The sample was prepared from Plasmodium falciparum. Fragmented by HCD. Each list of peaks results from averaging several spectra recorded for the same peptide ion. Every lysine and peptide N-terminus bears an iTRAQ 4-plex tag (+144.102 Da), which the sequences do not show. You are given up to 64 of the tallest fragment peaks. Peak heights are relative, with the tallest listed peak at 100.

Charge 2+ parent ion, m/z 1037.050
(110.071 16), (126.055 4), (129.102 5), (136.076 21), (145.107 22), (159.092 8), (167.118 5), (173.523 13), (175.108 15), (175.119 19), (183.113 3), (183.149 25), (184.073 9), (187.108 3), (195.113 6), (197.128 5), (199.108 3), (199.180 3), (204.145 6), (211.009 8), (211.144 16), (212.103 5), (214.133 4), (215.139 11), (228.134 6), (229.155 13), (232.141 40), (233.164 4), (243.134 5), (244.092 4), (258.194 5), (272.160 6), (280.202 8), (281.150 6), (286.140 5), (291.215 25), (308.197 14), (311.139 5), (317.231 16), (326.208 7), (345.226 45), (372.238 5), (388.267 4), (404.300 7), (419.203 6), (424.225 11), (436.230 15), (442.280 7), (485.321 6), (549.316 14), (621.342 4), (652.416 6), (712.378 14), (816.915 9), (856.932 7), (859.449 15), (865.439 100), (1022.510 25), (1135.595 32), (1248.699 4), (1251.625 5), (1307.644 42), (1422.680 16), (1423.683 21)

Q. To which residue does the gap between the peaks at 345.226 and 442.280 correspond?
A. Peak-to-peak difference 97.054; matches proline (P), residue mass 97.053.

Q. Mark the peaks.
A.
| m/z | ion |
|---|---|
| 345.226 | b2 |
| 1307.644 | y10 |
| 232.141 | b1 |
| 1135.595 | y8 |
| 1022.510 | y7 |
| 145.107 | tag ion |
| 136.076 | immonium Y |
| 175.119 | y1 |
| 317.231 | a2 |
| 859.449 | y6 |
| 436.230 | y3 |
| 308.197 | internal LPP |
| 712.378 | y5 |
| 549.316 | y4 |
| 424.225 | internal IYF |
| 442.280 | b3 |
| 204.145 | a1 |
| 419.203 | y3-NH3 |
| 652.416 | b5 |
| 286.140 | internal GDI |

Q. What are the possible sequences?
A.
1) SLPPLNGDIYFYIFNR | confident, 99%

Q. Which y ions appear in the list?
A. y1, y3, y4, y5, y6, y7, y8 and y10.